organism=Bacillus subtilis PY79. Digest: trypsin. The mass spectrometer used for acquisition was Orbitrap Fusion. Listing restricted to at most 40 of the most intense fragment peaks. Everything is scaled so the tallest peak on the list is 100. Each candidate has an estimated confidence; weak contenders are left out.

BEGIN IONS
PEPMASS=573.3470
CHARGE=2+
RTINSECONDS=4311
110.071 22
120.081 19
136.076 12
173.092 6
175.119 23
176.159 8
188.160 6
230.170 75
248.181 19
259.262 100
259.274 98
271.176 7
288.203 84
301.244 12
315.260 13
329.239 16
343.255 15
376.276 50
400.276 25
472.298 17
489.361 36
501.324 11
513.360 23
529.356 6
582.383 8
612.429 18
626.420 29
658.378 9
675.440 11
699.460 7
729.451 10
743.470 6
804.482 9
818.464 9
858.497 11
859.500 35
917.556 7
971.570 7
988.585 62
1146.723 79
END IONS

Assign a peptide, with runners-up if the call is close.
(tmt)-VALVMDLR, 99%

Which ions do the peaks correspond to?
y2 (288.203); whole tag (230.170); b2 (400.276); b3 (513.360); y1 (175.119); b4 (612.429); b1 (329.239); a1 (301.244); b6 (858.497); y2-NH3 (271.176); b5 (743.470)

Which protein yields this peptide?
Nucleotide-binding protein YvcJ (yvcJ, O06973), residues 62 to 69.